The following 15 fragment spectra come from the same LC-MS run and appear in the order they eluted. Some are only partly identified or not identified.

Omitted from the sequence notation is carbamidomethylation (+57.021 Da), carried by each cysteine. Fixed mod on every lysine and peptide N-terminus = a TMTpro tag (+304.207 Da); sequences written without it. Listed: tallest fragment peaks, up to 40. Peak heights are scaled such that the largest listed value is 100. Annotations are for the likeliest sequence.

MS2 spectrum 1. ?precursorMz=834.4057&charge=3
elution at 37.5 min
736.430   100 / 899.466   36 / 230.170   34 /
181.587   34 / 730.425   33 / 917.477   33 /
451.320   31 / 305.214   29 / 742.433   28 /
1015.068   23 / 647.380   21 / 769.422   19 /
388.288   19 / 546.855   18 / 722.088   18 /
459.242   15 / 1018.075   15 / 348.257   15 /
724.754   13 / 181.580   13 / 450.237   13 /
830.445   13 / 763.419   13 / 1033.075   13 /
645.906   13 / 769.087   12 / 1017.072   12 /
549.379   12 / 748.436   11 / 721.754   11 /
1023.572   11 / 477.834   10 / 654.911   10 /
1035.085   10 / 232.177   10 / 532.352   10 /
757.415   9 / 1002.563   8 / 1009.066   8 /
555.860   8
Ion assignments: 451.320 [y1 +K]; 477.834 [y3++ +AK]; 532.352 [b2 +AR]; 647.380 [b3 +D]; 555.860 [y5-H3PO4++]; 830.445 [b6-H2O]; 917.477 [b7-H3PO4]; 459.242 [b7-H3PO4++]; 348.257 [a1]; 305.214 [intact tag]
First choice: ARDGGSS[Phospho]PT[Phospho]SS[Phospho]AKK
ID confidence: 0.35
Competing matches: ARDGGSS[Phospho]PT[Phospho]S[Phospho]SAKK (0.20); ARDGGSS[Phospho]PTS[Phospho]S[Phospho]AKK (0.10); ARDGGS[Phospho]SPT[Phospho]SS[Phospho]AKK (0.05)
Neutral mass: 2500.195 Da

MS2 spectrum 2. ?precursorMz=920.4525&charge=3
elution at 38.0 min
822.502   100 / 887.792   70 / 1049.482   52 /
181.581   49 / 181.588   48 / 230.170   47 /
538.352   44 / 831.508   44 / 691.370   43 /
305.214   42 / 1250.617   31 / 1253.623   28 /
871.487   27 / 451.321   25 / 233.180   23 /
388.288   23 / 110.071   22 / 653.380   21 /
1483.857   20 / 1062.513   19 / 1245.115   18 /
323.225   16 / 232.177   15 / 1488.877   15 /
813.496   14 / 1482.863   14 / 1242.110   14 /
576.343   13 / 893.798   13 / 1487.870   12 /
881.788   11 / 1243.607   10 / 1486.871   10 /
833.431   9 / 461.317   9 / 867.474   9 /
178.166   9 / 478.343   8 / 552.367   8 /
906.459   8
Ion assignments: 451.321 [y1 +K]; 538.352 [y2 +S]; 653.380 [y3 +D]; 867.474 [y5 +VD]; 461.317 [b1 +R]; 576.343 [b2 +D]; 691.370 [b3 +D]; 1049.482 [b6 +NED]; 305.214 [intact tag]
First choice: RDDNEDNKS[Phospho]EVDDSK with an M+1 precursor
ID confidence: 0.95
Backbone bonds with an ion: 8 of 14; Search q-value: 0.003; Protein match: RNA-binding protein, putative (PF3D7_1004400, Q8IJZ3); Organism: Plasmodium falciparum; Neutral mass: 2758.336 Da (M+1 peak); Residues whose order the peaks leave open: N4-D6, N7-E10, V11-D12

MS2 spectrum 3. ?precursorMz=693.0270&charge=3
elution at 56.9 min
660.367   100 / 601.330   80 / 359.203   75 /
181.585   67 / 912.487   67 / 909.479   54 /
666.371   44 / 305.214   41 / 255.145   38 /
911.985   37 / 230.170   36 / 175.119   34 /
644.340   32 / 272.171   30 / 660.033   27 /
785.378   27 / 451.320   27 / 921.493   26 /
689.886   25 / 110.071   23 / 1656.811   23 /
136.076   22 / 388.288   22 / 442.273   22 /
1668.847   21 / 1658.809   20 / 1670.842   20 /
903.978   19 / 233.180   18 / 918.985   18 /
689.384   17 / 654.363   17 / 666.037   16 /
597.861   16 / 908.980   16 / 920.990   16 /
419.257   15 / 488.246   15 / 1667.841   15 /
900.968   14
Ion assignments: 175.119 [y1 +R]; 272.171 [y2 +P]; 359.203 [y3 +S]; 488.246 [y4 +E]; 601.330 [y5 +I]; 419.257 [b1 +N]; 255.145 [y2-NH3]; 785.378 [y7-H3PO4]; 689.384 [b7-H3PO4++]; 660.033 [p-H3PO4+++]; 305.214 [intact tag]; 660.367 [p-H3PO4+++ iso1]; 689.886 [b7-H3PO4++ iso1]
First choice: NNKLDS[Phospho]DIESPR with an M+1 precursor
ID confidence: 0.99
Backbone bonds with an ion: 6 of 11; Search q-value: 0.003; Protein match: Sox C-terminal domain-containing protein (PF3D7_1138000, Q8IHY4); Organism: Plasmodium falciparum; Neutral mass: 2076.059 Da (M+1 peak); Residues whose order the peaks leave open: N2-D7

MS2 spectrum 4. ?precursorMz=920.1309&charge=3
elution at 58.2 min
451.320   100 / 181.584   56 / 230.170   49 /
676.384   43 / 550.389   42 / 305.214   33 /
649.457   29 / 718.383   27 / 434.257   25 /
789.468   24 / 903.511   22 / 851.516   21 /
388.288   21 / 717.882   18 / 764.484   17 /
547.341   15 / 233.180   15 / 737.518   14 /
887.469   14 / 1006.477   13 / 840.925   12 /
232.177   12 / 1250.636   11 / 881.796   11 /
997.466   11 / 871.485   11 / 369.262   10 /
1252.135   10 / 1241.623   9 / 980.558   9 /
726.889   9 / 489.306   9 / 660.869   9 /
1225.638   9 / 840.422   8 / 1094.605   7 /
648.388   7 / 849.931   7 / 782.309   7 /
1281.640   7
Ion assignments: 451.320 [y1 +K]; 550.389 [y2 +V]; 649.457 [y3 +V]; 764.484 [y4 +D]; 851.516 [y5 +S]; 980.558 [y6 +E]; 1094.605 [y7 +N]; 1225.638 [y8 +M]; 737.518 [b1 +K]; 369.262 [b1++]; 489.306 [b4-H3PO4++]; 717.882 [b8-H3PO4++]; 840.422 [b10-H3PO4++]; 305.214 [intact tag]; 718.383 [b8-H3PO4++ iso1]; 840.925 [b10-H3PO4++ iso1]
First choice: KGNS[Phospho]NNNDMNESDVVK with an M+1 precursor
ID confidence: 0.95
Backbone bonds with an ion: 9 of 15; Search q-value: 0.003; Protein match: Uncharacterized protein (PF3D7_0730500, Q8IBF4); Organism: Plasmodium falciparum; Neutral mass: 2757.371 Da (M+1 peak); Residues whose order the peaks leave open: G2-D8

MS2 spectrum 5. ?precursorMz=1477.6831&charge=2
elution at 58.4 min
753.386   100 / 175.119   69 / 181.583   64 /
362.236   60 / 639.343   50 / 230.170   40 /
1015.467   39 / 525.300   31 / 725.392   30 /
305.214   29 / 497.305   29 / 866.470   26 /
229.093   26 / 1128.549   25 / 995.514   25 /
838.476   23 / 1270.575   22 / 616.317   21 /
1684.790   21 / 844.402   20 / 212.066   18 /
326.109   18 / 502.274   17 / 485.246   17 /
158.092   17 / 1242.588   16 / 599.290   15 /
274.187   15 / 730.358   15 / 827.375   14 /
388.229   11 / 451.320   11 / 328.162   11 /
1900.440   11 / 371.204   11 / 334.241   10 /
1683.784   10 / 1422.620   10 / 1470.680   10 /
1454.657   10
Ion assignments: 175.119 [y1 +R]; 274.187 [y2 +V]; 388.229 [y3 +N]; 502.274 [y4 +N]; 616.317 [y5 +N]; 730.358 [y6 +N]; 844.402 [y7 +N]; 1015.467 [y9 +GN]; 1128.549 [y10 +L]; 1242.588 [y11 +N]; 1470.680 [y13 +NN]; 1683.784 [y15 +VN]; 362.236 [b1 +G]; 525.300 [b2 +Y]; 639.343 [b3 +N]; 753.386 [b4 +N]; 866.470 [b5 +I]; 995.514 [b6 +E]; 1270.575 [b8 +CD]; 158.092 [y1-NH3]; 371.204 [y3-NH3]; 485.246 [y4-NH3]; 599.290 [y5-NH3]; 827.375 [y7-NH3]; 334.241 [a1]; 497.305 [a2]; 725.392 [a4]; 838.476 [a5]; 229.093 [internal NN]; 328.162 [internal VNN]; 305.214 [intact tag]; 1684.790 [y15 iso1]
First choice: GYNNIECDVNNNNLGNNNNNNVR with an M+1 precursor
ID confidence: 0.98
Backbone bonds with an ion: 18 of 22; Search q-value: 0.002; Protein match: AP-3 complex subunit beta, putative (PF3D7_0613500, C6KSX7); Organism: Plasmodium falciparum; Neutral mass: 2953.352 Da (M+1 peak); Residues whose order the peaks leave open: C7-D8, V9-N10, G15-N16

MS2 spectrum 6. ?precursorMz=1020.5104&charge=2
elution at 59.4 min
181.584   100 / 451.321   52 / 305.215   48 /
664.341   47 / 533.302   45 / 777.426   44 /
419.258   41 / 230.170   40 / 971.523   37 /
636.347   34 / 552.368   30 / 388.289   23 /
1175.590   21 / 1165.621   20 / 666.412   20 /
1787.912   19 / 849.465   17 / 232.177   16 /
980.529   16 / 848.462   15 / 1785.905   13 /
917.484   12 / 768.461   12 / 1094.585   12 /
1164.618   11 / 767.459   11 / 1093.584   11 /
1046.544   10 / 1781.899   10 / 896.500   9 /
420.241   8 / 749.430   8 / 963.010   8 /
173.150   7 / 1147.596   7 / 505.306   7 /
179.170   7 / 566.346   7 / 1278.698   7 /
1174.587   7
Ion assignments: 451.321 [y1 +K]; 552.368 [y2 +T]; 666.412 [y3 +N]; 767.459 [y4 +T]; 896.500 [y5 +E]; 419.258 [b1 +N]; 533.302 [b2 +N]; 664.341 [b3 +M]; 777.426 [b4 +L]; 848.462 [b5 +A]; 1093.584 [y7-H3PO4]; 1164.618 [y8-H3PO4]; 917.484 [b6-H3PO4]; 1174.587 [b8-H3PO4]; 505.306 [a2]; 636.347 [a3]; 749.430 [a4]; 305.215 [intact tag]; 768.461 [y4 iso1]; 849.465 [b5 iso1]; 1094.585 [y7-H3PO4 iso1]; 1165.621 [y8-H3PO4 iso1]; 1175.590 [b8-H3PO4 iso1]
First choice: NNMLAS[Phospho]QETNTK with an M+1 precursor
ID confidence: 0.99
Backbone bonds with an ion: 10 of 11; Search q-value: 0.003; Protein match: Ubiquitin specific protease, putative (PF3D7_0904600, Q8I3A3); Organism: Plasmodium falciparum; Neutral mass: 2039.006 Da (M+1 peak); Residues whose order the peaks leave open: S6-Q7

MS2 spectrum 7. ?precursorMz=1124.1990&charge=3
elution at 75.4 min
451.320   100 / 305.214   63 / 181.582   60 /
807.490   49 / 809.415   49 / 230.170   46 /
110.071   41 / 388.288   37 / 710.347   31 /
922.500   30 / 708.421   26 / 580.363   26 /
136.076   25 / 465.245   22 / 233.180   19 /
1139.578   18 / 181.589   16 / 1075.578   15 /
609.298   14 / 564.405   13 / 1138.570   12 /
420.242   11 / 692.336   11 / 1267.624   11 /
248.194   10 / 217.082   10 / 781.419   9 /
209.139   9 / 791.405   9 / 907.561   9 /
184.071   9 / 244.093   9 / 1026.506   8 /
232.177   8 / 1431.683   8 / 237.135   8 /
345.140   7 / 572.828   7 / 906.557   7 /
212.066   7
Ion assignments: 451.320 [y1 +K]; 580.363 [y2 +E]; 708.421 [y3 +Q]; 807.490 [y4 +V]; 906.557 [y5 +V]; 465.245 [b1 +C]; 609.298 [b3 +GS]; 710.347 [b4 +T]; 809.415 [b5 +V]; 922.500 [b6 +I]; 1138.570 [b8 +TD]; 1267.624 [b9 +Q[Deamidated]]; 692.336 [b4-H2O]; 791.405 [b5-H2O]; 781.419 [a5]; 209.139 [internal HV-CO]; 217.082 [internal TD]; 237.135 [internal HV]; 244.093 [internal QD]; 110.071 [imm. H]; 136.076 [imm. Y]; 305.214 [intact tag]; 907.561 [y5 iso1]; 1139.578 [b8 iso1]
First choice: CGSTVITDQ[Deamidated]Y[Phospho]VSGQDNSEHVVQEK with an M+1 precursor
ID confidence: 0.45
Competing matches: CGSTVITDQY[Phospho]VSGQDN[Deamidated]SEHVVQEK with an M+1 precursor (0.15); CGSTVITDQYVSGQDNS[Phospho]EHVVQEK with an M+2 precursor (0.10); CGSTVITDQY[Phospho]VSGQ[Deamidated]DNSEHVVQEK with an M+1 precursor (0.05)
Neutral mass: 3369.575 Da (M+1 peak)

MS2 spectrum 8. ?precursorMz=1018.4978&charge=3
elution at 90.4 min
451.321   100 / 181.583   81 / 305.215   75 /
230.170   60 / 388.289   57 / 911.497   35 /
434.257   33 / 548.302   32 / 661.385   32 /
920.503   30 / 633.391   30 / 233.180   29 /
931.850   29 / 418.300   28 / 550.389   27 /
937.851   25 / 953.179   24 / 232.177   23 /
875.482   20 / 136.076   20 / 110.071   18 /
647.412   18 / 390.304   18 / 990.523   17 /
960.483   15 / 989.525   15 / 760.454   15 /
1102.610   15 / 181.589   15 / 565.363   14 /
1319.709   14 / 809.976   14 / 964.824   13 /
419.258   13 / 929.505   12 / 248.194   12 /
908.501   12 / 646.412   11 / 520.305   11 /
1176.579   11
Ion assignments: 451.321 [y1 +K]; 550.389 [y2 +V]; 908.501 [y6]; 434.257 [b1 +E]; 548.302 [b2 +N]; 661.385 [b3 +I]; 760.454 [b4 +V]; 875.482 [b5 +D]; 989.525 [b6 +N]; 1102.610 [b7 +I]; 647.412 [y3-H2O]; 520.305 [a2]; 633.391 [a3]; 305.215 [intact tag]; 990.523 [b6 iso1]
First choice: ENIVDNIM[Oxidation]KES[Phospho]S[Phospho]GGEDVK with an M+1 precursor
ID confidence: 0.99
Backbone bonds with an ion: 10 of 17; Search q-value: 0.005; Protein match: Rab GTPase activator, putative (PF3D7_1467900, Q8IKF8); Organism: Plasmodium falciparum; Neutral mass: 3052.472 Da (M+1 peak); Residues whose order the peaks leave open: M8-S12, G13-D16

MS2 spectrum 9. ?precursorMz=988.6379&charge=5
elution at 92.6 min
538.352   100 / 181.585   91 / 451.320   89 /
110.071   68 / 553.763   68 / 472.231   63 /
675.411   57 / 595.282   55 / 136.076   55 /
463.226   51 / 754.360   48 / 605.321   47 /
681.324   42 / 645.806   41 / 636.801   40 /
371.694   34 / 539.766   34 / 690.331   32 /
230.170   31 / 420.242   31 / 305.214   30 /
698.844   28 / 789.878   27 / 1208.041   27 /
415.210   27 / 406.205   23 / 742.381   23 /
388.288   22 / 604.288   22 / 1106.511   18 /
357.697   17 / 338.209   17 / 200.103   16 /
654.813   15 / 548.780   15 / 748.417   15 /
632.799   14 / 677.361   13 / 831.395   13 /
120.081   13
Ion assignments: 451.320 [y1 +K]; 538.352 [y2 +S]; 675.411 [y3 +H]; 338.209 [y3++]; 548.780 [y6++ +NCF]; 420.242 [b1 +N[Deamidated]]; 605.321 [b3 +AN]; 742.381 [b4 +H]; 371.694 [b4++]; 415.210 [b5++ +S]; 472.231 [b6++ +N]; 1106.511 [b7 +Y]; 553.763 [b7++]; 604.288 [b8++ +T]; 654.813 [b9++ +T]; 690.331 [b10++ +A]; 754.360 [b11++ +Q]; 789.878 [b12++ +A]; 1208.041 [y18-NH3++]; 406.205 [b5-H2O++]; 463.226 [b6-H2O++]; 595.282 [b8-H2O++]; 645.806 [b9-H2O++]; 681.324 [b10-H2O++]; 831.395 [b13-H2O++]; 200.103 [internal AQ]; 110.071 [imm. H]; 120.081 [imm. F]; 136.076 [imm. Y]; 305.214 [intact tag]
First choice: N[Deamidated]ANHSNYTTAQATTNGY[Phospho]EAIGENTFEHGTSFENCFHSK
ID confidence: 0.75
Neutral mass: 4938.153 Da

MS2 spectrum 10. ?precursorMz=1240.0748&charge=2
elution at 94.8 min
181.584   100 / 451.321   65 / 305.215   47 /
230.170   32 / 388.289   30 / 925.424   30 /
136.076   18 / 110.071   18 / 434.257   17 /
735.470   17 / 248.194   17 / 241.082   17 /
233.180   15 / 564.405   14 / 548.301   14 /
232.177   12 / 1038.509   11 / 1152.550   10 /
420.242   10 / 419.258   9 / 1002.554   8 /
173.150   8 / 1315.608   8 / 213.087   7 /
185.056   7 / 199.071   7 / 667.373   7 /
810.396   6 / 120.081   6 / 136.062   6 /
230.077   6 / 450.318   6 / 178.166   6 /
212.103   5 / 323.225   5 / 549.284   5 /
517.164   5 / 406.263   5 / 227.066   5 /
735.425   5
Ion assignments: 451.321 [y1 +K]; 564.405 [y2 +L]; 735.470 [y4 +GN]; 434.257 [b1 +E]; 548.301 [b2 +N]; 810.396 [b4 +FD]; 925.424 [b5 +D]; 1038.509 [b6 +I]; 1152.550 [b7 +N]; 1315.608 [b8 +Y]; 406.263 [a1]; 667.373 [a3]; 120.081 [imm. F]; 136.076 [imm. Y]; 305.215 [intact tag]
First choice: ENFDDINYM[Oxidation]S[Phospho]N[Deamidated]GNLK
ID confidence: 0.70
Competing matches: ENFDDINYM[Oxidation]S[Phospho]NGNLK with an M+1 precursor (0.20)
Protein match: Basal complex transmembrane protein 2 (PF3D7_0704100, C0H4K4); Organism: Plasmodium falciparum; Neutral mass: 2478.135 Da

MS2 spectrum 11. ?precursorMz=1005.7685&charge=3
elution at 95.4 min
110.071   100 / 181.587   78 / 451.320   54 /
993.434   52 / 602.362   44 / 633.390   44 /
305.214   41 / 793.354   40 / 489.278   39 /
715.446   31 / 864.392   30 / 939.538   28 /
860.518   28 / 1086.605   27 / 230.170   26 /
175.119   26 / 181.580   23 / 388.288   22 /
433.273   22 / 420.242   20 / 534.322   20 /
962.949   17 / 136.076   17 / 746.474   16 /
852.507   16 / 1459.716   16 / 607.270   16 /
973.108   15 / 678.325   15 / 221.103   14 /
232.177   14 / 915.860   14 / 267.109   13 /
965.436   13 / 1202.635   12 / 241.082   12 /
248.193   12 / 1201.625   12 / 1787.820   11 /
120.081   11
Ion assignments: 175.119 [y1 +R]; 489.278 [y4 +SNI]; 602.362 [y5 +I]; 715.446 [y6 +I]; 852.507 [y7 +H]; 939.538 [y8 +S]; 1086.605 [y9 +F]; 1201.625 [y10 +D]; 1459.716 [y12 +EE]; 420.242 [b1 +D]; 678.325 [b3 +EE]; 793.354 [b4 +D]; 864.392 [b5 +A]; 993.434 [b6 +E]; 607.270 [b8-H3PO4++]; 915.860 [b13-H3PO4++]; 965.436 [a6]; 267.109 [internal EH]; 110.071 [imm. H]; 120.081 [imm. F]; 305.214 [intact tag]; 1202.635 [y10 iso1]
First choice: DEEDAEHT[Phospho]EDEEDFSHIISNIR with an M+1 precursor
ID confidence: 0.99
Backbone bonds with an ion: 14 of 21; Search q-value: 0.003; Protein match: PUB domain-containing protein, putative (PF3D7_1304400, Q8IES1); Organism: Plasmodium falciparum; Neutral mass: 3014.284 Da (M+1 peak); Residues whose order the peaks leave open: H7-D10, S19-I21

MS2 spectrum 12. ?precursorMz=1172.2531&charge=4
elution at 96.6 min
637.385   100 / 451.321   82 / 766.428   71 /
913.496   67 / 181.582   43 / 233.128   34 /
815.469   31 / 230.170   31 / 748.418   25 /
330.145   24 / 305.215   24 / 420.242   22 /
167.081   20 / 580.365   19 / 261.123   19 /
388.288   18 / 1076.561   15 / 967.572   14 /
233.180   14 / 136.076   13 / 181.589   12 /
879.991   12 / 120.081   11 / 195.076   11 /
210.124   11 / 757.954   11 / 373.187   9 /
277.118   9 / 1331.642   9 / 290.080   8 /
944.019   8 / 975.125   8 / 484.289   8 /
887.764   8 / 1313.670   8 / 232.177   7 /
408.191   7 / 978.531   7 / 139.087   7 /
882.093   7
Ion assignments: 451.321 [y1 +K]; 580.365 [y2 +E]; 637.385 [y3 +G]; 766.428 [y4 +E]; 913.496 [y5 +F]; 1076.561 [y6 +Y]; 420.242 [b1 +D]; 967.572 [b3 +KD]; 484.289 [b3++]; 757.954 [b5++ +KD]; 815.469 [b6++ +D]; 879.991 [b7++ +E]; 944.019 [b8++ +Q]; 748.418 [y4-H2O]; 1313.670 [y9-H3PO4]; 978.531 [b9-H3PO4++]; 233.128 [internal PY-CO]; 261.123 [internal PY]; 277.118 [internal FE]; 290.080 [internal EC]; 408.191 [internal PYF]; 120.081 [imm. F]; 136.076 [imm. Y]; 305.215 [intact tag]
First choice: DKDKDDEQS[Phospho]EDS[Phospho]NYDECEAS[Phospho]PYFEGEK
ID confidence: 0.65
Competing matches: DKDKDDEQS[Phospho]EDSNY[Phospho]DECEAS[Phospho]PYFEGEK (0.25); DKDKDDEQSEDS[Phospho]NY[Phospho]DECEAS[Phospho]PYFEGEK (0.05)
Protein match: EF-hand calcium-binding domain-containing protein, putative (PF3D7_1025000, Q8IJF4); Organism: Plasmodium falciparum; Neutral mass: 4684.983 Da

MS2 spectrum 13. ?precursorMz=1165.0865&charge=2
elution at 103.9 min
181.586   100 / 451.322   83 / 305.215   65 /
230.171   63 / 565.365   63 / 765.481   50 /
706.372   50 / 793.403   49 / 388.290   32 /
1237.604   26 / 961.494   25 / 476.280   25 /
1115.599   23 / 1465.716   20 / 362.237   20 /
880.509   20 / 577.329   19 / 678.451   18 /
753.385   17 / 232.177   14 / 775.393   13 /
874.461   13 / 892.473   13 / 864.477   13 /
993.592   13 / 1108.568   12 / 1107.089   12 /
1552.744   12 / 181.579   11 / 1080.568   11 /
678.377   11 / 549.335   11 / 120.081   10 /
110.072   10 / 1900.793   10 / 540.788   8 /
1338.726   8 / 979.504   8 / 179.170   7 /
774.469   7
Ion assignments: 451.322 [y1 +K]; 565.365 [y2 +N]; 678.451 [y3 +I]; 765.481 [y4 +S]; 880.509 [y5 +D]; 993.592 [y6 +I]; 362.237 [b1 +G]; 476.280 [b2 +N]; 577.329 [b3 +T]; 706.372 [b4 +E]; 793.403 [b5 +S]; 892.473 [b6 +V]; 1338.726 [y9-H3PO4]; 775.393 [b5-H2O]; 874.461 [b6-H2O]; 961.494 [b7-H3PO4]; 1108.568 [b8-H3PO4]; 1237.604 [b9-H3PO4]; 1465.716 [b11-H3PO4]; 1552.744 [b12-H3PO4]; 549.335 [a3]; 678.377 [a4]; 864.477 [a6]; 1115.599 [p-H3PO4++]; 120.081 [imm. F]; 305.215 [intact tag]
First choice: GNTESVS[Phospho]FEIDSINK with an M+1 precursor
ID confidence: 0.99
Backbone bonds with an ion: 12 of 14; Protein match: Multidrug resistance-associated protein 1 (PF3D7_0112200, Q9U0N4); Organism: Plasmodium falciparum; Neutral mass: 2328.158 Da (M+1 peak); Residues whose order the peaks leave open: S7-E9

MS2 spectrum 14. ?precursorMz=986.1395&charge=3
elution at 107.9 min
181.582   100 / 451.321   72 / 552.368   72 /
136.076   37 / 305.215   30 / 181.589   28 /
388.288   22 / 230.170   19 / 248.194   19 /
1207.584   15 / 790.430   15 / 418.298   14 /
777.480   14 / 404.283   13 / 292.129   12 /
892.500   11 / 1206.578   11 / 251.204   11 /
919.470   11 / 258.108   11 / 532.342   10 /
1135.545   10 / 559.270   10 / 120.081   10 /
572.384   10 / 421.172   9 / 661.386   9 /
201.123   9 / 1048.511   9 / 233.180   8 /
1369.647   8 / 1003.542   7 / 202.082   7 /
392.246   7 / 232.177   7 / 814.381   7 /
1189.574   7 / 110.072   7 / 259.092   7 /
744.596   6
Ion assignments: 451.321 [y1 +K]; 552.368 [y2 +T]; 404.283 [b1 +V]; 532.342 [b2 +Q]; 661.386 [b3 +E]; 790.430 [b4 +E]; 919.470 [b5 +E]; 1048.511 [b6 +E]; 1135.545 [b7 +S]; 1206.578 [b8 +A]; 1369.647 [b9 +Y]; 777.480 [y5-H3PO4]; 892.500 [y6-H3PO4]; 201.123 [internal VT]; 258.108 [internal QE]; 259.092 [internal EE]; 292.129 [internal YQ]; 421.172 [internal YQE]; 136.076 [imm. Y]; 305.215 [intact tag]; 1207.584 [b8 iso1]
First choice: VQEEEESAYQEIVQDGS[Phospho]VTK
ID confidence: 0.90
Backbone bonds with an ion: 11 of 19; Protein match: Antigen 332, DBL-like protein (PF3D7_1149000, Q8IHN4); Organism: Plasmodium falciparum; Neutral mass: 2955.397 Da; Residues whose order the peaks leave open: Q10-V18

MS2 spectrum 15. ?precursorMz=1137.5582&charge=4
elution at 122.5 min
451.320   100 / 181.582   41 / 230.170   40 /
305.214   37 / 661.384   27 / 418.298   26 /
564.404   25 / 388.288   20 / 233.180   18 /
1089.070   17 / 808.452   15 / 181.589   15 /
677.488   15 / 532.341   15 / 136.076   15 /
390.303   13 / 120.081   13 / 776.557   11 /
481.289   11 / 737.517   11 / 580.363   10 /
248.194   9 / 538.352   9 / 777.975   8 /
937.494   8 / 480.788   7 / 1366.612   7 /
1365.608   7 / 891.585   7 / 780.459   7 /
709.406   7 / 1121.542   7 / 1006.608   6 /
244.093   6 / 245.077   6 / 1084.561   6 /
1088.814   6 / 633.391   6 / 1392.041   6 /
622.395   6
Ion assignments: 451.320 [y1 +K]; 564.404 [y2 +I]; 677.488 [y3 +L]; 776.557 [y4 +V]; 891.585 [y5 +D]; 1006.608 [y6 +D]; 418.298 [b1 +L]; 532.341 [b2 +N]; 661.384 [b3 +E]; 808.452 [b4 +F]; 937.494 [b5 +E]; 1121.542 [b7-H3PO4]; 1365.608 [b9-H3PO4]; 390.303 [a1]; 633.391 [a3]; 780.459 [a4]; 244.093 [internal NE]; 245.077 [internal DE]; 120.081 [imm. F]; 305.214 [intact tag]; 1366.612 [b9-H3PO4 iso1]
First choice: LNEFES[Phospho]DEDIDELS[Phospho]ESKEDKDDDVLIK with an M+1 precursor
ID confidence: 0.50
Competing matches: LNEFES[Phospho]DEDIDELSES[Phospho]KEDKDDDVLIK with an M+1 precursor (0.45)
Protein match: Replication factor C subunit 1 (PF3D7_0219600, O96271); Organism: Plasmodium falciparum; Neutral mass: 4546.204 Da (M+1 peak)

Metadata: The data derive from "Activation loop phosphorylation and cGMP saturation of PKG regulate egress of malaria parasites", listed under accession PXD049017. This sample is of Plasmodium falciparum 3D7 origin. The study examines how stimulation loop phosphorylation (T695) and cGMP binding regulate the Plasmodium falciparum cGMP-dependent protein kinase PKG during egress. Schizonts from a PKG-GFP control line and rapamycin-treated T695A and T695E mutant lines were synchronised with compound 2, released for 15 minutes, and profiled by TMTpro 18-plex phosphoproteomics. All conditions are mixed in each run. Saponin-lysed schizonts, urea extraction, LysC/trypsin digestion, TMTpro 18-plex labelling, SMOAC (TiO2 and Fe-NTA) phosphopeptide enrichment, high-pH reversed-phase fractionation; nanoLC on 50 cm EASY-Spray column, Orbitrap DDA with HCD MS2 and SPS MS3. Peptides were generated by digestion with trypsin. Data were collected with HCD fragmentation on Orbitrap Eclipse.